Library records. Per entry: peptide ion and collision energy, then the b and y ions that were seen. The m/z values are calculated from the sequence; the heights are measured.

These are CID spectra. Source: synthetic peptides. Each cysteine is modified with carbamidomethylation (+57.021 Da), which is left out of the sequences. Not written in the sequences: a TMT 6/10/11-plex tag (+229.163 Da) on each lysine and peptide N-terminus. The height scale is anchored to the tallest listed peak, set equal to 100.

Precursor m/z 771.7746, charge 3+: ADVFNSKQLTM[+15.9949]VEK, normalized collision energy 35
	[416.23,67] [b2]
	[610.86,33] [b7^2]
	[674.88,67] [b8^2]
	[731.43,100] [b9^2]
	[781.95,33] [b10^2]
	[949.54,67] [y12^2]
	[969.52,33] [b13^2]

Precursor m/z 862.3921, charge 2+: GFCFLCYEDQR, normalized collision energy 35
	[287.19,2] [b1]
	[303.18,44] [y2]
	[418.20,4] [y3]
	[434.26,4] [b2]
	[547.25,2] [y4]
	[594.29,7] [b3]
	[710.31,4] [y5]
	[741.36,11] [b4]
	[854.44,20] [b5]
	[870.34,3] [y6]
	[983.43,5] [y7]
	[1014.47,11] [b6]
	[1130.49,6] [y8]
	[1177.54,8] [b7]
	[1290.52,7] [y9]
	[1306.58,16] [b8]
	[1421.61,100] [b9]
	[1437.59,3] [y10]
	[1549.67,7] [b10]

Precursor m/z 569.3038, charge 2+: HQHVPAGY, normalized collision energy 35
	[182.08,2] [y1]
	[239.10,2] [y2]
	[310.14,3] [y3]
	[366.21,6] [b4^2]
	[367.23,4] [b1]
	[386.19,1] [y7^2]
	[407.19,74] [y4]
	[414.74,5] [b5^2]
	[450.26,16] [b6^2]
	[478.77,24] [b7^2]
	[495.29,6] [b2]
	[506.26,7] [y5]
	[632.35,10] [b3]
	[643.32,2] [y6]
	[731.42,100] [b4]
	[771.38,2] [y7]
	[956.53,2] [b7]

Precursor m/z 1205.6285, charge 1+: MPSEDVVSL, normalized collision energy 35
	[361.21,6] [b1]
	[545.30,2] [b3]
	[674.34,13] [b4]
	[789.37,98] [b5]
	[845.43,22] [y8]
	[888.43,67] [b6]
	[987.50,100] [b7]
	[1074.53,42] [b8]